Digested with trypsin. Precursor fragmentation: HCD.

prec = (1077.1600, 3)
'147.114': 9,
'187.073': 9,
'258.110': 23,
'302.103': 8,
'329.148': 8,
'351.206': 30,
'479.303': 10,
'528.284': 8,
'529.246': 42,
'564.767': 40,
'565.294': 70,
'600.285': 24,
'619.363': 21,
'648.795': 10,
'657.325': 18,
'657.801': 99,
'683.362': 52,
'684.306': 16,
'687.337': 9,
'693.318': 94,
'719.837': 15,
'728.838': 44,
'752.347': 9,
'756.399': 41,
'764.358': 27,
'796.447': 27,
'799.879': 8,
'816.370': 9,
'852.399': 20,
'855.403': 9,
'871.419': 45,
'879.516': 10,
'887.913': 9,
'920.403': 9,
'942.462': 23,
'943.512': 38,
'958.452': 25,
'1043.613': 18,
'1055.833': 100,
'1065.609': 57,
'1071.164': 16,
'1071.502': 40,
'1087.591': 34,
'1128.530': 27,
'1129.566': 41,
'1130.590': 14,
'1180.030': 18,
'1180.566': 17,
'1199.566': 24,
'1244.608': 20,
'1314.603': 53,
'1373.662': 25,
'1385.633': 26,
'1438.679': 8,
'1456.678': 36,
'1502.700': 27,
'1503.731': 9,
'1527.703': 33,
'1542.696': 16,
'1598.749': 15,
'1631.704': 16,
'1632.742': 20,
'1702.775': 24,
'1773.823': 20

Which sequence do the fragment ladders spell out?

A neutral mass of 3228.458 Da follows from the precursor at m/z 1077.1600 with charge 3+.

y ions in order from the C-terminus, measured from water plus a proton (19.018):
y1 147.114: +128.096 = K
y3 351.206: +204.092 = a gap that fits F + G (order open)
y4 479.303: +128.097 = K
y6 683.362: +204.059 = a gap that fits G + M(+15.99) (order open)
y7 796.447: +113.085 = L/I
y8 943.512: +147.065 = F
y10 1129.566: +186.054 = a gap that fits A + D, or E + G (order open)
y11 1244.608: +115.042 = D
y12 1373.662: +129.054 = E
y13 1502.700: +129.038 = E
y15 1702.775: +200.075 = a gap that fits A + E (order open)
y16 1773.823: +71.048 = A
Subtracting the last y ion from MH+: 1455.64 = an unresolved gap

Take a proton (1.007) as the start and read the b series from the N-terminus:
b(n) 528.284: +527.277 = an unresolved gap
b(n) 657.325: +129.041 = E
b(n) 756.399: +99.074 = V
b(n) 871.419: +115.020 = D
b(n) 942.462: +71.043 = A
b(n) 1128.530: +186.068 = a gap that fits W, or A + D, or E + G (order open)
b(n) 1199.566: +71.036 = A
b(n) 1314.603: +115.037 = D
b(n) 1385.633: +71.030 = A
b(n) 1456.678: +71.045 = A
b(n) 1527.703: +71.025 = A
b(n) 1598.749: +71.046 = A

Between the cleavages of b 1598.749 and y 1502.700, by the precursor mass: 129.02 = E

Putting the steps together: <gap 527.277>EVDA<gap 186.068>ADAAAAEEED<gap 186.054>FL<gap 204.059>K<gap 204.092>K. This is not a full sequence. I and L are not distinguished.

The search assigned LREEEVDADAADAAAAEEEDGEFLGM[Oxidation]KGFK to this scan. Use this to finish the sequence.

527.277 = LREE (calculated 527.270)
186.068 = DA (calculated 186.064)
186.054 = GE (calculated 186.064)
204.059 = GM[Oxidation] (calculated 204.057)
204.092 = GF (calculated 204.090)
The peptide's calculated mass is 3228.440 Da.

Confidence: 99%
Fragment matches: y1 147.114; internal DA 187.073; internal ADA 258.110; internal DAD 302.103; internal ADAA 329.148; y3 351.206; y4 479.303; b4 528.284; b9++ 529.246; b10++ 564.767; y10++ 565.294; b11++ 600.285; y6-CH4SO 619.363; b12-H2O++ 648.795; b5 657.325; b12++ 657.801; y6 683.362; b13-H2O++ 684.306; y12++ 687.337; b13++ 693.318; b14-H2O++ 719.837; b14++ 728.838; b6 756.399; b15++ 764.358; y7 796.447; b16++ 799.879; y14++ 816.370; b17-H2O++ 855.403; b7 871.419; y8-CH4SO 879.516; b18-NH3++ 920.403; b8 942.462; y8 943.512; y18++ 958.452; p-CH4SO+++ 1055.833; p-H2O+++ 1071.164; p-NH3+++ 1071.502; b10 1128.530; y10 1129.566; y23++ 1180.030; b11 1199.566; y11 1244.608; b12 1314.603; y12 1373.662; b13 1385.633; b14-H2O 1438.679; b14 1456.678; y13 1502.700; b15 1527.703; b16 1598.749; y15 1702.775; y16 1773.823